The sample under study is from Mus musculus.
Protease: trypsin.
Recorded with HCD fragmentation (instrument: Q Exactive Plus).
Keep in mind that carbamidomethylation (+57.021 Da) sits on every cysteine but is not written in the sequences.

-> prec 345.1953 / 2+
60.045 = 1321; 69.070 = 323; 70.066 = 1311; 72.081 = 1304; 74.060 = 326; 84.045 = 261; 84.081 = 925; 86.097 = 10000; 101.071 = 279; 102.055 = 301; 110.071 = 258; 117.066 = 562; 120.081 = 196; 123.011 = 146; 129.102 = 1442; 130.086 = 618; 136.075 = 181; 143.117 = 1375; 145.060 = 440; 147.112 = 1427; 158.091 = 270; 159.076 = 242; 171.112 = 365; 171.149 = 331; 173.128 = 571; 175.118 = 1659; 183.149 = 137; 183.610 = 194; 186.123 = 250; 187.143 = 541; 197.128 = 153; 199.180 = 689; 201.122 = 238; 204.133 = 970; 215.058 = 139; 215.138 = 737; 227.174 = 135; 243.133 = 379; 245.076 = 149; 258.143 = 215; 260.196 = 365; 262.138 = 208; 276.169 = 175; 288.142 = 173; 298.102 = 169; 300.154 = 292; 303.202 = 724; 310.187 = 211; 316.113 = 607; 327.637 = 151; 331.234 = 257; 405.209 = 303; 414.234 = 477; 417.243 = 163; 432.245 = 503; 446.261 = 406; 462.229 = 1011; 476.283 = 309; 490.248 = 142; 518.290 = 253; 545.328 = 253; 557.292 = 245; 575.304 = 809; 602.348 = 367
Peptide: SGLEVGK, probability 98%
Modifications: none; Formula: C29H52N8O11; Mass error: +0.7 ppm; Matched intensity: 64%; Cleavages seen: 6 of 6; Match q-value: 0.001
Assigned peaks: 60.045 (a1+) | 72.081 (imm V) | 84.045 (imm E-H2O) | 84.081 (imm K-NH3) | 86.097 (imm L/I) | 102.055 (imm E) | 117.066 (a2+) | 129.102 (y1-H2O+) | 130.086 (y1-NH3+) | 143.117 (int. GL-CO) | 145.060 (b2+) | 147.112 (y1+) | 171.112 (int. GL) | 186.123 (y2-H2O+) | 204.133 (y2+) | 215.138 (int. LE-CO) | 243.133 (int. LE) | 258.143 (b3+) | 300.154 (int. GLE) | 303.202 (y3+) | 414.234 (y4-H2O+) | 432.245 (y4+) | 545.328 (y5+) | 602.348 (y6+)